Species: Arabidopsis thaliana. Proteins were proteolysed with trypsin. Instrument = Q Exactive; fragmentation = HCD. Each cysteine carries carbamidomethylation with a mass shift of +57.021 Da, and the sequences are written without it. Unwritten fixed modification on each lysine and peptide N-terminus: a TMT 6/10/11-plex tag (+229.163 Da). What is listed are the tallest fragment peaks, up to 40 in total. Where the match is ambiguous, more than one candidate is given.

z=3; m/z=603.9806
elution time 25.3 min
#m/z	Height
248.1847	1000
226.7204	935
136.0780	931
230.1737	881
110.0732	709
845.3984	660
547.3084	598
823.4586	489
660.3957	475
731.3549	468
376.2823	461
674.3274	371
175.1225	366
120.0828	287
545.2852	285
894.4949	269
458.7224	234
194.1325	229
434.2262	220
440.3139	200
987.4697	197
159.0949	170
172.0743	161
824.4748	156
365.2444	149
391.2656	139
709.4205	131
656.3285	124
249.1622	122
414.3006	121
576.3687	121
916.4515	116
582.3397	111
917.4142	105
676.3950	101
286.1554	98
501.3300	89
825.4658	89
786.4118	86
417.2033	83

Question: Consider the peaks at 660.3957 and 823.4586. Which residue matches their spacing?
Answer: The gap equals 163.0629 and corresponds to tyrosine (Y), which has a residue mass of 163.0633.

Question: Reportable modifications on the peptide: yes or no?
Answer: No reportable modification.

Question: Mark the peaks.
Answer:
mz,ion
175.1225,y1 +R
434.2262,y3 +MQ
547.3084,y4 +L
660.3957,y5 +I
823.4586,y6 +Y
894.4949,y7 +A
545.2852,b3 +EGE
674.3274,b4 +E
731.3549,b5 +G
845.3984,b6 +N
916.4515,b7 +A
987.4697,b8 +A
286.1554,y2-NH3
417.2033,y3-NH3
656.3285,b4-H2O
172.0743,internal GN
136.0780,immonium Y
230.1737,intact tag
824.4748,y6 13C
825.4658,y6 13C2

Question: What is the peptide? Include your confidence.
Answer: EGEEGNAAYILMQR
Reliability: secure, 99%
Other contenders: -

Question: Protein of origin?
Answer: Glutathione synthetase, chloroplastic (GSH2, P46416), residues 453 to 466; number of other genes with the same peptide: 4.

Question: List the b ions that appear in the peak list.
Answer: b3, b4, b5, b6, b7 and b8.

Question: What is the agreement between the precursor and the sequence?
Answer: Theory gives m/z 603.9716; the error is then +14.9 ppm.

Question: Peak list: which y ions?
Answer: y1, y3, y4, y5, y6 and y7.